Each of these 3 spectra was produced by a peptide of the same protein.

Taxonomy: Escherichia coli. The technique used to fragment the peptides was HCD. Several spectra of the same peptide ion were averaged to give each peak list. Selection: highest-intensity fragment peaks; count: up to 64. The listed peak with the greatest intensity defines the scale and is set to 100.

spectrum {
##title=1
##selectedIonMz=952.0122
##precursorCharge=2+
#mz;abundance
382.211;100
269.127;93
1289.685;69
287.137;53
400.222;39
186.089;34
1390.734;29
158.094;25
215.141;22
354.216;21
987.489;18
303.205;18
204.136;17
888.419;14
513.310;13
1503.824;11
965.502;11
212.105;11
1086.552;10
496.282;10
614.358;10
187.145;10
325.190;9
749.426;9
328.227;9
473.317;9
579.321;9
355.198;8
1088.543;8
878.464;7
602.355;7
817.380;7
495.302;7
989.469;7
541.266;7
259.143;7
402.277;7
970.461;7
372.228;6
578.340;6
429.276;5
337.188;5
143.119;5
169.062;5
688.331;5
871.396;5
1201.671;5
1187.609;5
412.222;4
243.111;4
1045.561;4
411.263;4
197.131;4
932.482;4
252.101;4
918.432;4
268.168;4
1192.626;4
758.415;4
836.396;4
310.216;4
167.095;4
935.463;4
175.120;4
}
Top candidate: (cam)-GATLLTPNLSEFEAVVGK
Estimated probability: 99%
What each peak is: [(382.211, "b4-H2O+"), (269.127, "b3-H2O+"), (1289.685, "y12+"), (287.137, "b3+"), (400.222, "b4+"), (186.089, "b2+"), (1390.734, "y13+"), (158.094, "a2+"), (215.141, "internal-TL"), (303.205, "y3+"), (204.136, "y2+"), (513.310, "b5+"), (1503.824, "y14+"), (965.502, "y9+"), (212.105, "internal-PN"), (614.358, "b6+"), (187.145, "internal-TL-CO"), (325.190, "internal-PNL"), (749.426, "y7+"), (328.227, "internal-TLL"), (473.317, "y5+"), (878.464, "y8+"), (602.355, "y6+"), (495.302, "b5-H2O+"), (541.266, "internal-PNLSE"), (259.143, "a3+"), (402.277, "y4+"), (372.228, "a4+"), (429.276, "internal-TLLT"), (688.331, "internal-PNLSEF"), (412.222, "internal-PNLS"), (197.131, "internal-TL-H2O"), (1192.626, "y11+"), (310.216, "internal-TLL-H2O")]

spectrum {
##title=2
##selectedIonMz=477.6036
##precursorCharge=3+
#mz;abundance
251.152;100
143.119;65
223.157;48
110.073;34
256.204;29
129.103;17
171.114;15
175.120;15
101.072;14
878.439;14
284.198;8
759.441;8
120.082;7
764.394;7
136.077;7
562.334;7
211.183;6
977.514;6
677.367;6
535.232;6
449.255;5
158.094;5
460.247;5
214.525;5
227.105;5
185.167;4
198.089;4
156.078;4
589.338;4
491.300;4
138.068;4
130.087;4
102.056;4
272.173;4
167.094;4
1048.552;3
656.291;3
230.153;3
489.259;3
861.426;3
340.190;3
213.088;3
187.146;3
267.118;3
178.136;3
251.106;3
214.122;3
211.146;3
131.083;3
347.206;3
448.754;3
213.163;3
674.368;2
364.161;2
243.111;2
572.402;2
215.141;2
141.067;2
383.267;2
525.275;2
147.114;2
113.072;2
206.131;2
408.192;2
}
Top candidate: (cam)-LIVAVNSDASTKR
Estimated probability: 99%
What each peak is: [(143.119, "a1+"), (256.204, "a2+"), (171.114, "b1+"), (175.120, "y1+"), (878.439, "y8+"), (284.198, "b2+"), (764.394, "y7+"), (562.334, "y5+"), (977.514, "y9+"), (677.367, "y6+"), (158.094, "y1-NH3+"), (491.300, "y4+"), (1048.552, "y10+"), (489.259, "y9++"), (861.426, "y8-NH3+"), (383.267, "b3+")]

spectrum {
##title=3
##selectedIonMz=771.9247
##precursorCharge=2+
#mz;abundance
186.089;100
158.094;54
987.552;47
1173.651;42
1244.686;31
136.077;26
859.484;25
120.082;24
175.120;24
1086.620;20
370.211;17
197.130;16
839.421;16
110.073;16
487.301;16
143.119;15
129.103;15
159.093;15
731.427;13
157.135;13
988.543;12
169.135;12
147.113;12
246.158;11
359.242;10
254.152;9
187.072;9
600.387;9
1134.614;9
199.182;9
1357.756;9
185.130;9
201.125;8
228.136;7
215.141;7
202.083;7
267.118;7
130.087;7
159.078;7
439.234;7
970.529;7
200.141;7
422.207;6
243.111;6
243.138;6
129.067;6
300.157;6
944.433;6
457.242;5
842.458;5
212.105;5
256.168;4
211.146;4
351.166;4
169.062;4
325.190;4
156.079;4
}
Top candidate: (cam)-GALASVQQMIQLAR
Estimated probability: 99%
What each peak is: [(186.089, "b2+"), (158.094, "a2+"), (987.552, "y8+"), (1173.651, "y10+"), (1244.686, "y11+"), (859.484, "y7+"), (175.120, "y1+"), (1086.620, "y9+"), (370.211, "b4+"), (487.301, "y4+"), (731.427, "y6+"), (157.135, "internal-AL-CO"), (988.543, "y8+ 13C"), (246.158, "y2+"), (359.242, "y3+"), (600.387, "y5+"), (1357.756, "y12+"), (185.130, "internal-AL"), (228.136, "internal-VQ"), (159.078, "internal-AS"), (439.234, "b5-H2O+"), (970.529, "y8-NH3+"), (200.141, "internal-VQ-CO"), (457.242, "b5+"), (842.458, "y7-NH3+"), (256.168, "internal-ALA")]

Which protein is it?
Bifunctional protein HldE (hldE, P76658).

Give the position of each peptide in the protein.
GALASVQQMIQLAR (155-168), GATLLTPNLSEFEAVVGK (188-205), LIVAVNSDASTKR (370-382).

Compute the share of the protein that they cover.
That is 45 of 477 residues, so 9%.